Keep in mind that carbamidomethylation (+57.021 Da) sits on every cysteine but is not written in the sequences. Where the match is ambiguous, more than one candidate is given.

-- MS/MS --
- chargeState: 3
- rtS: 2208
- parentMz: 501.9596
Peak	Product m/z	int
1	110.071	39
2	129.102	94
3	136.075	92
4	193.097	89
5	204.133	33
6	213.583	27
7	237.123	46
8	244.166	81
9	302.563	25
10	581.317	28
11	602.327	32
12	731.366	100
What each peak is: [(129.102, "y1-H2O"), (244.166, "y2"), (581.317, "b10 2+")]
Shortlist: {"RPVSERPPIEVPK": 0.60}

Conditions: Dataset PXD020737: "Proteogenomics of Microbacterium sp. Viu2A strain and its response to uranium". The sample under study is from Microbacterium sp. Sample details: strain: Viu2A. enzyme=trypsin. Acquisition was done on Q Exactive HF.